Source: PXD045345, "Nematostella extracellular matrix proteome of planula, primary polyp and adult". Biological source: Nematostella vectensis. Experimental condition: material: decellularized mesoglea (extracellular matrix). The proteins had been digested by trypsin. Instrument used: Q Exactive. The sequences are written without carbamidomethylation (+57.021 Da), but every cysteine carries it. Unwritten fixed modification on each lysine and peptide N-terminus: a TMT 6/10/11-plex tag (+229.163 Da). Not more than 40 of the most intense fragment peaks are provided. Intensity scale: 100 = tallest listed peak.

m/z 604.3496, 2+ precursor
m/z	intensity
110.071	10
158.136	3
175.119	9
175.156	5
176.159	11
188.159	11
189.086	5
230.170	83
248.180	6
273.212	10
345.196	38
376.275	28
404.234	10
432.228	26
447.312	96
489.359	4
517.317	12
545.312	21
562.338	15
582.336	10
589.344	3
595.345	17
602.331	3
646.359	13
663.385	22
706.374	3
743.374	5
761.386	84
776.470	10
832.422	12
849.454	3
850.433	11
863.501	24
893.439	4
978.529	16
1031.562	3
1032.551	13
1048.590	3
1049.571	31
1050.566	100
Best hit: DSLTDAK
Certainty: very strong
Precursor error: -1.3 ppm; Intensity explained: 65%; Bonds covered: 6 of 6; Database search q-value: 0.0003; Species: Nematostella vectensis; Stretches of unproven order: none
Matched peaks:
230.170	intact tag
345.196	b1
376.275	y1
404.234	a2
432.228	b2
447.312	y2
517.317	a3
545.312	b3
562.338	y3
595.345	precursor-H2O 2+
646.359	b4
663.385	y4
743.374	b5-H2O
761.386	b5
776.470	y5
832.422	b6
863.501	y6